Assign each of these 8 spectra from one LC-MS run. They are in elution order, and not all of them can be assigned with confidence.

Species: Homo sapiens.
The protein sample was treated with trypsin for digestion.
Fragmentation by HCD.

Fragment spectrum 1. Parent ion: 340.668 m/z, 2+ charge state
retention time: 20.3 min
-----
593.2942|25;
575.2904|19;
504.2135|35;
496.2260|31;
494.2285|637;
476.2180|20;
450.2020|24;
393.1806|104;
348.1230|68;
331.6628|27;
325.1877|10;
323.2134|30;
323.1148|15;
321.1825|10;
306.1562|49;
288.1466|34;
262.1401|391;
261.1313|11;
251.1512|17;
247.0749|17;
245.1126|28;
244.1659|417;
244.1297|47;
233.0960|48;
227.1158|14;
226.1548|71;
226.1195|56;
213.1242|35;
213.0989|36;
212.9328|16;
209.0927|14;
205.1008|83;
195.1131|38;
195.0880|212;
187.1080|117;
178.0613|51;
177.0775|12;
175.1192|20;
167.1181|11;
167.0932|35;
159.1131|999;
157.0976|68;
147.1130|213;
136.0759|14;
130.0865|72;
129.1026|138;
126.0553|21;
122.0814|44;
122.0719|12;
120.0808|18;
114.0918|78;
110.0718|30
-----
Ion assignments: 147.1130 (y1 +K), 262.1401 (y2 +D), 393.1806 (y3 +M), 494.2285 (y4 +T), 593.2942 (y5 +V), 187.1080 (b2 +SV), 129.1026 (y1-H2O), 130.0865 (y1-NH3), 244.1297 (y2-H2O), 245.1126 (y2-NH3), 476.2180 (y4-H2O), 575.2904 (y5-H2O), 288.1466 (y5-H2O^2+), 159.1131 (a2), 331.6628 (precursor-H2O^2+), 205.1008 (int. TM-CO), 233.0960 (int. TM), 247.0749 (int. MD), 348.1230 (int. TMD)
Candidate peptides: {"SVTMDK": "99%"}
Calculated mass: 679.3211 Da
Bond coverage: 5 of 5
Species: Homo sapiens

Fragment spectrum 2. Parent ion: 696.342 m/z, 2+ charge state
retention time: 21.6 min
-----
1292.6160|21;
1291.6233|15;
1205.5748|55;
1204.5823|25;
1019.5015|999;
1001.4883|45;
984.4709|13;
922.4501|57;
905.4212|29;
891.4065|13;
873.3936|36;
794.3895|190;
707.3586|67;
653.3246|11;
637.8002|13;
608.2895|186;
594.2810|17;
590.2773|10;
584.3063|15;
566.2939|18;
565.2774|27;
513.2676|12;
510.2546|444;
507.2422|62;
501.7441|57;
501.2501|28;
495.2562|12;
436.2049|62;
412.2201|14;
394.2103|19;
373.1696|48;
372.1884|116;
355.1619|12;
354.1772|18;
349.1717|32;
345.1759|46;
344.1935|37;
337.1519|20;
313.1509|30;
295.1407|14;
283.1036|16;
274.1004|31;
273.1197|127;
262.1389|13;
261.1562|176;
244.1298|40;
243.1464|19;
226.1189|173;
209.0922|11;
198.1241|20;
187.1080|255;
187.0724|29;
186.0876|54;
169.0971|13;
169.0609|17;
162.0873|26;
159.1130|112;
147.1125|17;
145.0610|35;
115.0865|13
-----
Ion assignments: 147.1125 (y1 +K), 262.1389 (y2 +D), 349.1717 (y3 +S), 436.2049 (y4 +S), 507.2422 (y5 +A), 608.2895 (y6 +T), 707.3586 (y7 +V), 794.3895 (y8 +S), 922.4501 (y9 +Q), 1019.5015 (y10 +P), 510.2546 (y10^2+), 1204.5823 (y12 +GQ), 1291.6233 (y13 +S), 187.1080 (b2 +VS), 244.1298 (b3 +G), 372.1884 (b4 +Q), 590.2773 (y6-H2O), 345.1759 (y7-H2O^2+), 905.4212 (y9-NH3), 1001.4883 (y10-H2O), 501.2501 (y10-H2O^2+), 501.7441 (y10-NH3^2+), 565.2774 (y11-H2O^2+), 594.2810 (y12-NH3^2+), 637.8002 (y13-NH3^2+), 169.0971 (b2-H2O), 226.1189 (b3-H2O), 355.1619 (b4-NH3), 159.1130 (a2), 344.1935 (a4), 145.0610 (int. SG), 186.0876 (int. GQ), 273.1197 (int. SGQ), 295.1407 (int. PQS-H2O), 313.1509 (int. PQS), 354.1772 (int. QPQ), 412.2201 (int. PQSV), 513.2676 (int. PQSVT), 584.3063 (int. PQSVTA), 1292.6160 (y13 isotope)
Candidate peptides: {"VSGQPQSVTASSDK picked at isotope +1": "85%", "VSGQ[Deamidated]PQSVTASSDK": "5%"}
Calculated mass: 1389.6736 Da
Bond coverage: 13 of 13
Species: Homo sapiens

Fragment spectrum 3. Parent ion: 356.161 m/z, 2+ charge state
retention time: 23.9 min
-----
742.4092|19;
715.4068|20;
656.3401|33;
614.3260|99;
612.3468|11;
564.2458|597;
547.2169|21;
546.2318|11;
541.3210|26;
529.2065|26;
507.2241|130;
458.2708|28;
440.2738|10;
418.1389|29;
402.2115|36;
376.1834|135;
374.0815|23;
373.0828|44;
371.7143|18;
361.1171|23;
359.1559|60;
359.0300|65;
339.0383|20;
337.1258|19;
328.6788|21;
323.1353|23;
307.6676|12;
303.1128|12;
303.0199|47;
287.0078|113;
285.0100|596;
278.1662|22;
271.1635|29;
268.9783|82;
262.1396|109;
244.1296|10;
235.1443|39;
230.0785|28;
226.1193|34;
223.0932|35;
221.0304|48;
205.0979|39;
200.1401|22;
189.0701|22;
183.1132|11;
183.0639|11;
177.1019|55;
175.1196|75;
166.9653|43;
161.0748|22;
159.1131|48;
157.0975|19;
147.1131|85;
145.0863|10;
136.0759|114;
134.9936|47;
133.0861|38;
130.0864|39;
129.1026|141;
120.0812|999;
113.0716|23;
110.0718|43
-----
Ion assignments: 147.1131 (y1 +K), 262.1396 (y2 +D), 376.1834 (y3 +N), 507.2241 (y4 +M), 564.2458 (y5 +G), 205.0979 (b2 +FG), 129.1026 (y1-H2O), 130.0864 (y1-NH3), 244.1296 (y2-H2O), 359.1559 (y3-NH3), 546.2318 (y5-H2O), 547.2169 (y5-NH3), 177.1019 (a2), 161.0748 (int. GM-CO), 189.0701 (int. GM), 230.0785 (int. ND), 303.1128 (int. GMN), 361.1171 (int. MND), 418.1389 (int. GMND), 120.0812 (immonium F)
Candidate peptides: {"FGMNDK": "99%"}
Calculated mass: 710.3058 Da
Bond coverage: 5 of 5
Species: Homo sapiens

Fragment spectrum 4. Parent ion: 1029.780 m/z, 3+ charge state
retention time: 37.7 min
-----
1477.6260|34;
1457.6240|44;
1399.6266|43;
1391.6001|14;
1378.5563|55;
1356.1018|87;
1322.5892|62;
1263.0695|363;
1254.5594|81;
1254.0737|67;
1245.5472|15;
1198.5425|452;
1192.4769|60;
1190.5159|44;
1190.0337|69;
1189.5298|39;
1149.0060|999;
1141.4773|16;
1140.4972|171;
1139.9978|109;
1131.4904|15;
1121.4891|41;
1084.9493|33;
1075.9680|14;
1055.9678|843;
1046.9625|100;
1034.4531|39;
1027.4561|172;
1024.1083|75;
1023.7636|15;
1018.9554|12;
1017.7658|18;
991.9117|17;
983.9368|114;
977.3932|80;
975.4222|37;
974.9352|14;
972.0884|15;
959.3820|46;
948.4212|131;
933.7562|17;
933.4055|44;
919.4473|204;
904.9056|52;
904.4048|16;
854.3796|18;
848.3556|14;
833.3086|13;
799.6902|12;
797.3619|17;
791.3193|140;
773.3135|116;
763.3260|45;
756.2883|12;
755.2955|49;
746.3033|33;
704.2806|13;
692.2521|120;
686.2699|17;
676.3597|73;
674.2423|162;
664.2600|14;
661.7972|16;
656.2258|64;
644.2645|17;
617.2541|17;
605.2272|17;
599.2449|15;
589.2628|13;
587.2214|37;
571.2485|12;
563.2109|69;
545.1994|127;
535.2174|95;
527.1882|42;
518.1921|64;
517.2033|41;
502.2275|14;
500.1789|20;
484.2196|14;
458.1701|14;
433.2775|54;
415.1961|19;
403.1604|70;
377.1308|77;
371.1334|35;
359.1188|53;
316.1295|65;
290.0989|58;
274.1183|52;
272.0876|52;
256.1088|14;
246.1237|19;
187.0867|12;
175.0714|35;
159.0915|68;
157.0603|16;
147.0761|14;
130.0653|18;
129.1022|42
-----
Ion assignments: 433.2775 (y4), 676.3597 (y7 +GGE), 919.4473 (y10 +GGE), 1322.5892 (y14), 661.7972 (y14^2+), 797.3619 (y16^2+ +RN[Deamidated]), 854.3796 (y17^2+ +N), 904.9056 (y18^2+ +T), 948.4212 (y19^2+ +S), 983.9368 (y20^2+ +A), 1027.4561 (y21^2+ +S), 1055.9678 (y22^2+ +G), 1149.0060 (y23^2+ +W), 1198.5425 (y24^2+ +V), 1263.0695 (y25^2+ +E), 1356.1018 (y26^2+ +W), 1399.6266 (y27^2+ +S), 175.0714 (b2 +SS), 290.0989 (b3 +D), 377.1308 (b4 +S), 563.2109 (b5 +W), 692.2521 (b6 +E), 791.3193 (b7 +V), 977.3932 (b8 +W), 1084.9493 (b20^2+), 129.1022 (y1-H2O), 974.9352 (y20-H2O^2+), 975.4222 (y20-NH3^2+), 1018.9554 (y21-NH3^2+), 1046.9625 (y22-H2O^2+), 1139.9978 (y23-H2O^2+), 1140.4972 (y23-NH3^2+), 1189.5298 (y24-H2O^2+), 1190.0337 (y24-NH3^2+), 1254.5594 (y25-NH3^2+), 157.0603 (b2-H2O), 272.0876 (b3-H2O), 359.1188 (b4-H2O), 545.1994 (b5-H2O), 674.2423 (b6-H2O), 773.3135 (b7-H2O), 959.3820 (b8-H2O), 147.0761 (a2), 535.2174 (a5), 664.2600 (a6), 763.3260 (a7), 1023.7636 (precursor-H2O^3+), 1024.1083 (precursor-NH3^3+), 246.1237 (int. SW-CO), 256.1088 (int. SW-H2O), 274.1183 (int. SW), 316.1295 (int. WE), 403.1604 (int. SWE), 415.1961 (int. WEV), 502.2275 (int. SWEV), 518.1921 (int. DSWE), 159.0915 (immonium W)
Candidate peptides: {"SSDSWEVWGSASTNRN[Deamidated]SNSDGGEGGEGTKK": "90%", "SSDSWEVWGSASTN[Deamidated]RNSNSDGGEGGEGTKK": "5%"}
Calculated mass: 3086.3086 Da
Bond coverage: 17 of 29
Species: Homo sapiens

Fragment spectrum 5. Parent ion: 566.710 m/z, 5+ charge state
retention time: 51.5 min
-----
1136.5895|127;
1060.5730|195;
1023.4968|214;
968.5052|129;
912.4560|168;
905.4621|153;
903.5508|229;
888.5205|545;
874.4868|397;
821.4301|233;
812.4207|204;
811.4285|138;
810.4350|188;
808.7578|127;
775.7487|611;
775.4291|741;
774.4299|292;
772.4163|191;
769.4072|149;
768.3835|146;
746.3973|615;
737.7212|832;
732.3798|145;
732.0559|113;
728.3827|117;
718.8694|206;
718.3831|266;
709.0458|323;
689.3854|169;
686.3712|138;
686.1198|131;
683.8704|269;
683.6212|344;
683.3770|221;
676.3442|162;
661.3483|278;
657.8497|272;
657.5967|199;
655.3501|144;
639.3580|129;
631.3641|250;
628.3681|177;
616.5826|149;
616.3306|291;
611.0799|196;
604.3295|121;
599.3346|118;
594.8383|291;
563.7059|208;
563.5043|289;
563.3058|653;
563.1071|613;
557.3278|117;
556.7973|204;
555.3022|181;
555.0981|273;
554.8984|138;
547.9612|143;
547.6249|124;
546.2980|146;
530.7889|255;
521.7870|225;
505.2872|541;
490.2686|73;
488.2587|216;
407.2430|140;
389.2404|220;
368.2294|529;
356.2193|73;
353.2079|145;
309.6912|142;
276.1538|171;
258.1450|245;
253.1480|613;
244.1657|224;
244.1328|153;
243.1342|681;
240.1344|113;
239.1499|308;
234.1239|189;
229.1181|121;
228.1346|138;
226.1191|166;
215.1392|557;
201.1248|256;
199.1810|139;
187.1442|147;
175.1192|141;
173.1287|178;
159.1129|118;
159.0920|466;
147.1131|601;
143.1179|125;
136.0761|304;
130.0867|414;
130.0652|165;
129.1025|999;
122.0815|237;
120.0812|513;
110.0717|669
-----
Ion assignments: 147.1131 (y1 +K), 276.1538 (y2 +E), 389.2404 (y3 +L), 631.3641 (y5 +IE), 746.3973 (y6 +D), 874.4868 (y7 +K), 1060.5730 (y8 +W), 530.7889 (y8^2+), 594.8383 (y9^2+ +K), 768.3835 (y12^2+ +TMD), 737.7212 (y18^3+), 775.4291 (y19^3+ +L), 821.4301 (b15^2+), 547.9612 (b15^3+), 129.1025 (y1-H2O), 130.0867 (y1-NH3), 258.1450 (y2-H2O), 728.3827 (y6-H2O), 521.7870 (y8-H2O^2+), 488.2587 (b5-H2O), 546.2980 (b10-NH3^2+), 639.3580 (b12-NH3^2+), 689.3854 (b13-H2O^2+), 812.4207 (b15-H2O^2+), 563.1071 (precursor-H2O^5+), 563.3058 (precursor-NH3^5+), 356.2193 (int. IEL), 407.2430 (int. LGVH), 110.0717 (immonium H), 120.0812 (immonium F), 159.0920 (immonium W), 563.5043 (precursor-NH3^5+ isotope), 563.7059 (precursor-NH3^5+ 2nd isotope)
Candidate peptides: {"[Acetyl]-GLGVHLSFVRSVTMDKWKDIELEK": "90%"}
Calculated mass: 2828.4895 Da
Bond coverage: 11 of 23
Species: Homo sapiens

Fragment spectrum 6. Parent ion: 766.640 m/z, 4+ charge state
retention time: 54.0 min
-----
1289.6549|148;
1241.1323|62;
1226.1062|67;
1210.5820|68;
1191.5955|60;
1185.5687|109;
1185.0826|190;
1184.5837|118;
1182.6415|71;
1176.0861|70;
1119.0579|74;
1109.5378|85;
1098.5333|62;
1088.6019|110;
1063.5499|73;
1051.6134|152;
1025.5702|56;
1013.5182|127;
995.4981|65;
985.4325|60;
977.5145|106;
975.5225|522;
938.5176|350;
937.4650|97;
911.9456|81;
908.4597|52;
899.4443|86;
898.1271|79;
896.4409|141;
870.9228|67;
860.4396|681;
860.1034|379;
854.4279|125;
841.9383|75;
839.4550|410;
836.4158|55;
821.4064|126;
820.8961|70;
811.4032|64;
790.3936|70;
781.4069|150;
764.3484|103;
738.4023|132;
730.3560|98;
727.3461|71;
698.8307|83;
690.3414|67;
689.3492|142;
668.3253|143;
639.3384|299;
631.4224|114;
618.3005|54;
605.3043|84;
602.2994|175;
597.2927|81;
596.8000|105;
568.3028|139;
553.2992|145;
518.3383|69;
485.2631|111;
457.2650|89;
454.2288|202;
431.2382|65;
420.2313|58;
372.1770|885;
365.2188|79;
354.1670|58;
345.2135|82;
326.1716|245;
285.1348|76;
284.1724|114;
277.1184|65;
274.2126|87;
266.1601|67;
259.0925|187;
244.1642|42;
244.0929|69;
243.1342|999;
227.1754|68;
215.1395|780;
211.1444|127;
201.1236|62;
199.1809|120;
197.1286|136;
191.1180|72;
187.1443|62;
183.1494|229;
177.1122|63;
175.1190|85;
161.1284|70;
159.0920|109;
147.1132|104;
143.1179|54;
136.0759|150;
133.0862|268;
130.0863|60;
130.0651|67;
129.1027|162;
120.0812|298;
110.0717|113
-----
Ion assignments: 147.1132 (y1 +K), 284.1724 (y2 +H), 431.2382 (y3 +F), 568.3028 (y4 +H), 639.3384 (y5 +A), 738.4023 (y6 +V), 839.4550 (y7 +T), 420.2313 (y7^2+), 938.5176 (y8 +V), 1051.6134 (y9 +L), 1182.6415 (y10 +M), 841.9383 (y14^2+), 899.4443 (y15^2+ +D), 1013.5182 (y17^2+ +DI), 1184.5837 (y20^2+ +DQV), 1241.1323 (y21^2+ +L), 1289.6549 (y22^2+ +P), 860.1034 (y22^3+), 243.1342 (b2 +IE), 372.1770 (b3 +E), 485.2631 (b4 +I), 129.1027 (y1-H2O), 130.0863 (y1-NH3), 266.1601 (y2-H2O), 1176.0861 (y20-NH3^2+), 354.1670 (b3-H2O), 215.1395 (a2), 457.2650 (a4), 183.1494 (int. IP-CO), 201.1236 (int. VT), 211.1444 (int. IP), 244.0929 (int. DQ), 259.0925 (int. EE), 285.1348 (int. HF), 326.1716 (int. PLD), 454.2288 (int. PLDQ), 553.2992 (int. PLDQV), 668.3253 (int. PLDQVD), 110.0717 (immonium H), 120.0812 (immonium F), 860.4396 (y22^3+ isotope), 1185.0826 (y20^2+ isotope)
Candidate peptides: {"IEEIPLDQVDIDKENEMLVTVAHFHK picked at isotope +1": "50%", "IEEIPLDQ[Deamidated]VDIDKENEMLVTVAHFHK": "35%"}
Species: Homo sapiens

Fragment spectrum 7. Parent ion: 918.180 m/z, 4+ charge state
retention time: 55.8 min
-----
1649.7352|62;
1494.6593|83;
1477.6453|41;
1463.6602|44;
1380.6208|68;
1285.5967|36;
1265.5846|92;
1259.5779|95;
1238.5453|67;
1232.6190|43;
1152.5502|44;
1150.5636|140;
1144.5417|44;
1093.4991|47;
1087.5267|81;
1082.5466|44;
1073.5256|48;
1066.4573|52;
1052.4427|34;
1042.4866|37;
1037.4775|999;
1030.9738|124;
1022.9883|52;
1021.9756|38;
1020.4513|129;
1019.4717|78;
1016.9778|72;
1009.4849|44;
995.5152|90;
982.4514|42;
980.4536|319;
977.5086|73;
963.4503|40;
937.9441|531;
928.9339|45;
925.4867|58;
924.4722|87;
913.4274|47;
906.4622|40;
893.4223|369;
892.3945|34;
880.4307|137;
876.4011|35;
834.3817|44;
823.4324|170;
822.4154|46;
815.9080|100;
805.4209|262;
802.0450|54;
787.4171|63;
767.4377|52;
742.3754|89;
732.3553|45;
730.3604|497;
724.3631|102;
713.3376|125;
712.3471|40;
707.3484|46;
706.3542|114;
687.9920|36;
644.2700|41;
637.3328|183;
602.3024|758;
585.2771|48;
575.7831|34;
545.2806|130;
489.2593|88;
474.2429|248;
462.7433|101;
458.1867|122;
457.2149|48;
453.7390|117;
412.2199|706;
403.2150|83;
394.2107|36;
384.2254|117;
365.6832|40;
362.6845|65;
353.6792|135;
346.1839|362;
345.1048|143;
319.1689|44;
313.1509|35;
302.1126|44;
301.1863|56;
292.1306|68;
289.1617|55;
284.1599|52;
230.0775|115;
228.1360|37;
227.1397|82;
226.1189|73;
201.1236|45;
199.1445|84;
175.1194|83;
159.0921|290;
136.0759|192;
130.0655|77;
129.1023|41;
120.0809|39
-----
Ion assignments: 175.1194 (y1 +R), 289.1617 (y2 +N), 346.1839 (y3 +G), 474.2429 (y4 +Q), 545.2806 (y5 +A), 602.3024 (y6 +G), 730.3604 (y7 +Q), 365.6832 (y7^2+), 893.4223 (y8 +Y), 980.4536 (y9 +S), 1037.4775 (y10 +G), 1150.5636 (y11 +L), 575.7831 (y11^2+), 1265.5846 (y12 +D), 1380.6208 (y13 +D), 1494.6593 (y14 +N), 457.2149 (y4-NH3), 585.2771 (y6-NH3), 713.3376 (y7-NH3), 876.4011 (y8-NH3), 1019.4717 (y10-H2O), 1020.4513 (y10-NH3), 1477.6453 (y14-NH3), 1463.6602 (y27-H2O^2+), 201.1236 (a2), 226.1189 (int. QP), 228.1360 (int. LN), 230.0775 (int. ND), 292.1306 (int. YQ), 302.1126 (int. DW), 313.1509 (int. PQS), 345.1048 (int. NDD), 412.2199 (int. PQSV), 458.1867 (int. LNDD), 120.0809 (immonium F), 136.0759 (immonium Y), 159.0921 (immonium W)
Candidate peptides: {"[Acetyl]-VSGQPQSVTASSDKAFEDWLNDDLGSYQGAQGNR": "85%", "something else": "15%"}
Calculated mass: 3668.6615 Da
Bond coverage: 14 of 33
Species: Homo sapiens

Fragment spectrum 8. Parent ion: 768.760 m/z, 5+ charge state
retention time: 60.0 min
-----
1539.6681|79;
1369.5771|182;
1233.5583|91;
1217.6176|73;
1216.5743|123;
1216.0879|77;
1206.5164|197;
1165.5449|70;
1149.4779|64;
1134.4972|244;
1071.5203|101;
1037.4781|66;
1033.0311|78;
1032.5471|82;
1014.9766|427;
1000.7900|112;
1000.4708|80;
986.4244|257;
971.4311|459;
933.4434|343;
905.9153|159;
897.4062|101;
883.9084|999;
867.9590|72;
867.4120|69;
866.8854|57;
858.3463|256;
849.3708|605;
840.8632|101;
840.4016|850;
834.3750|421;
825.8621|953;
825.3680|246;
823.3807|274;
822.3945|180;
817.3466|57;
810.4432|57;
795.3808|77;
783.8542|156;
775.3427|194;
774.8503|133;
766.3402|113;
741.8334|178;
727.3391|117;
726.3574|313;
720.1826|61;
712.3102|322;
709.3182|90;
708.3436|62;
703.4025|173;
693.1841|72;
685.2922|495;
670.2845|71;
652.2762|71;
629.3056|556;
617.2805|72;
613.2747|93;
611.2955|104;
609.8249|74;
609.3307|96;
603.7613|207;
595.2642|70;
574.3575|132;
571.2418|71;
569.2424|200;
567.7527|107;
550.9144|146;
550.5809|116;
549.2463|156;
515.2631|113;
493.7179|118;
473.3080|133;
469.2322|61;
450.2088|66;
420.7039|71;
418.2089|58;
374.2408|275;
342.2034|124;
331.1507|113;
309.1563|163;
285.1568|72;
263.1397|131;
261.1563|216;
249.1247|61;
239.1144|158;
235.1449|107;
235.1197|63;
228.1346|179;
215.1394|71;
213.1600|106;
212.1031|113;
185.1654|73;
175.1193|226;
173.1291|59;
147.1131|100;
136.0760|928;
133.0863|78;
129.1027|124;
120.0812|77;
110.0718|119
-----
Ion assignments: 175.1193 (y1 +R), 418.2089 (y3 +QD), 549.2463 (y4 +M), 712.3102 (y5 +Y), 849.3708 (y6 +H), 986.4244 (y7 +H), 493.7179 (y7^2+), 1206.5164 (y9 +GY), 603.7613 (y9^2+), 1369.5771 (y10 +Y), 685.2922 (y10^2+), 741.8334 (y11^2+ +I), 1539.6681 (y12 +G), 834.3750 (y13^2+ +Q), 883.9084 (y14^2+ +V), 933.4434 (y15^2+ +V), 1014.9766 (y16^2+ +Y), 1071.5203 (y17^2+ +I), 1165.5449 (y19^2+ +GM), 1000.4708 (y25^3+), 212.1031 (b2 +NP), 450.2088 (b4 +HT), 613.2747 (b5 +Y), 726.3574 (b6 +L), 840.4016 (b7 +N), 420.7039 (b7^2+), 469.2322 (b8^2+ +P), 783.8542 (b14^2+), 905.9153 (b16^2+ +MI), 825.3680 (y13-H2O^2+), 825.8621 (y13-NH3^2+), 331.1507 (b3-H2O), 595.2642 (b5-H2O), 708.3436 (b6-H2O), 822.3945 (b7-H2O), 823.3807 (b7-NH3), 774.8503 (b14-H2O^2+), 775.3427 (b14-NH3^2+), 840.8632 (b15-NH3^2+), 897.4062 (b16-NH3^2+), 228.1346 (int. LN), 235.1197 (int. PH), 235.1449 (int. YV-CO), 239.1144 (int. HT), 263.1397 (int. YV), 285.1568 (int. VQG), 309.1563 (int. NPP), 515.2631 (int. HTYL), 569.2424 (int. PPNME), 670.2845 (int. PPNMET), 110.0718 (immonium H), 136.0760 (immonium Y)
Candidate peptides: {"NPHTYLNPPNMETGMIYVVQGIYGYHHYMQDR picked at isotope +1": "90%"}
Calculated mass: 3837.7490 Da
Bond coverage: 23 of 31
Species: Homo sapiens